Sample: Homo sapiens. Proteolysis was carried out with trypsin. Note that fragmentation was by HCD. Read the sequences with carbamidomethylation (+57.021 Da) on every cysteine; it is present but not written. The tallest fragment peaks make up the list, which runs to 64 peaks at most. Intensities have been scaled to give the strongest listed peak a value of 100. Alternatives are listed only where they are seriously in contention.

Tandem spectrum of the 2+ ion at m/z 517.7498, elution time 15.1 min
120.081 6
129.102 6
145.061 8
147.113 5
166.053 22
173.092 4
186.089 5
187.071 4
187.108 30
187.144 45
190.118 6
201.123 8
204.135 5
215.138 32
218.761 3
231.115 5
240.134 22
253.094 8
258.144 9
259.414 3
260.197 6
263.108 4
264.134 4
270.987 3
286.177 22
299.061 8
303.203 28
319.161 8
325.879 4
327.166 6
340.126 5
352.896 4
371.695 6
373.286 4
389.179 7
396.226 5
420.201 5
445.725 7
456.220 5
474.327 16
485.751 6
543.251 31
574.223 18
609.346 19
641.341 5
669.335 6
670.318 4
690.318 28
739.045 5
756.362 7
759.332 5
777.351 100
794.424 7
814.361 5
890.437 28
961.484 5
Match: (+43.01)-TLSFSHDGK
Conf.: 99%
Formula: C44H67N13O16 | Backbone bonds with an ion: 8 of 8 | Protein: THO complex subunit 3 (THOC3, Q96J01) | Protein's organism: Homo sapiens | Neutral mass: 1033.485 Da
Annotation: 120.08 imm F; 129.10 y1-H2O; 145.06 b1; 147.11 y1; 187.11 y2-NH3; 201.12 internal-LS; 204.14 y2; 240.13 b2-H2O; 253.09 internal-HD; 258.14 b2; 319.16 y3; 327.17 b3-H2O; 340.13 internal-SHD; 389.18 y7++; 445.73 y8++; 456.22 y4; 543.25 y5; 690.32 y6; 777.35 y7; 890.44 y8